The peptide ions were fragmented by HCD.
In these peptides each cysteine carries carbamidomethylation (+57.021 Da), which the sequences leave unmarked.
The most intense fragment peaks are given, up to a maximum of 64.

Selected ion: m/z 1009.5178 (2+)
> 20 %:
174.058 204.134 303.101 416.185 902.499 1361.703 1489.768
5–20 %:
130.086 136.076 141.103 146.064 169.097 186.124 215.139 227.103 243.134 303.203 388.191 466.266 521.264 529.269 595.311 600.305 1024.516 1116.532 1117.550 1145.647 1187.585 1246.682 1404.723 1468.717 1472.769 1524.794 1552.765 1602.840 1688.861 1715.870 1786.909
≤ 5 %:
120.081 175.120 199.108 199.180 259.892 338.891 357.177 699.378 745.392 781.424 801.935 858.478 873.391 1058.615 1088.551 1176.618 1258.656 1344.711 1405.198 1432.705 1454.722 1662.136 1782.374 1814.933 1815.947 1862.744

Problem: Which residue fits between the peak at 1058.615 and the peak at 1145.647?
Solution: With a residue mass of 87.032, serine (S) matches the gap of 87.032.

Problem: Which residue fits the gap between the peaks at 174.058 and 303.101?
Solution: Between the peaks lies a gap of 129.043, matching glutamate (E), for which the residue mass is 129.043.

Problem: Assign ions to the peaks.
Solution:
imm Y: 136.076
a1: 146.064
b1: 174.058
y2-H2O: 186.124
y2: 204.134
int. EL-CO: 215.139
int. EL: 243.134
b2: 303.101
y3: 303.203
int. IQD: 357.177
a3: 388.191
b3: 416.185
y4: 466.266
b4: 529.269
y5: 595.311
int. PPLEY: 600.305
y13++: 745.392
y14++: 801.935
y15++: 858.478
b7: 873.391
y8: 902.499
y9: 1058.615
b9: 1116.532
y10: 1145.647
y11: 1246.682
y12: 1361.703
y13: 1489.768
b13: 1552.765
y14: 1602.840

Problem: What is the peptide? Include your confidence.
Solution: (+42.01)-MELIQDTSRPPLEYVKG (confidence 0.99)

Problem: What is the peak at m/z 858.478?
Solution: m/z 858.478 is assigned as y15++, that is, the last 15 residues (LIQDTSRPPLEYVKG), charge 2+.

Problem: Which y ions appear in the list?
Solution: y2, y3, y4, y5, y8, y9, y10, y11, y12, y13, y14 and y15.

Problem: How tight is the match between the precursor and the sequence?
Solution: Theoretical m/z = 1009.5168, thus error = +1.0 ppm.

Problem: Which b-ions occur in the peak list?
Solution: b1, b2, b3, b4, b7, b9 and b13.